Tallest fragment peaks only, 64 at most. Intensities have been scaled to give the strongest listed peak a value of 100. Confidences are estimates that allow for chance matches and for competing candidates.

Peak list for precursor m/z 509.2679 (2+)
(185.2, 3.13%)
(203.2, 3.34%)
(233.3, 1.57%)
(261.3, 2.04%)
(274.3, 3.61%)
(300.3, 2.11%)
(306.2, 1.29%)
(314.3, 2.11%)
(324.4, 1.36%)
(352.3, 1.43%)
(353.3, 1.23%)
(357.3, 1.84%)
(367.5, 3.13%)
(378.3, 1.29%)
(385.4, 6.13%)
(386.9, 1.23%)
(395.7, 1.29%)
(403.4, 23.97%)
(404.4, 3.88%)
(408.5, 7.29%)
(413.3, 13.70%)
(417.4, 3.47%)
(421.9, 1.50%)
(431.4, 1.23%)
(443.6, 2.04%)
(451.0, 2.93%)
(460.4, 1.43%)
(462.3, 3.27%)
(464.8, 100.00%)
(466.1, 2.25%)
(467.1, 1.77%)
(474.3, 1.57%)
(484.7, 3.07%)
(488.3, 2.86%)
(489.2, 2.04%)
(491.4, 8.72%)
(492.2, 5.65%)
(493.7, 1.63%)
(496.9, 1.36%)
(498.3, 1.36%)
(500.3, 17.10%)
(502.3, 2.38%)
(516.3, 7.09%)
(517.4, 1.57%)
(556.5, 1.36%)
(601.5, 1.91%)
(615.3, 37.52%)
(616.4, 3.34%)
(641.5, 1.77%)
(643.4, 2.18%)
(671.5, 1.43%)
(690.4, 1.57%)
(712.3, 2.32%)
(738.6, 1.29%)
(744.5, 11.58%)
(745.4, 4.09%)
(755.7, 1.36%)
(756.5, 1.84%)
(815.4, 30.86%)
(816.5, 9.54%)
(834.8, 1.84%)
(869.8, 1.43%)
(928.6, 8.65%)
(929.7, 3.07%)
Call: MGDLVVEALA - near certain
Mods: none
Chemical formula: C44H76N10O15S
Calculated mass: 1016.5212 Da
Error: +0.0 ppm
Explained intensity: 46%
Bonds covered: 6 of 9
Measured neutral mass: 1016.521 Da
Stretches of unproven order: M1-L4
Peak labels: 203.2 = y2+, 274.3 = y3+, 403.4 = y4+, 417.4 = b4+, 516.3 = b5+, 615.3 = b6+, 744.5 = b7+, 815.4 = b8+, 928.6 = b9+, 185.2 = y2-H2O+, 488.3 = a5+, 500.3 = parent-H2O++, 404.4 = y4+ isotope, 517.4 = b5+ isotope, 616.4 = b6+ isotope, 745.4 = b7+ isotope, 816.5 = b8+ isotope, 929.7 = b9+ isotope

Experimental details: The study covers Bathymodiolus thermophilus and Bathymodiolus azoricus. The sample: material: gill tissue. Proteolysis was carried out with trypsin. Low-resolution MS/MS; allow 0.5 m/z on fragment masses.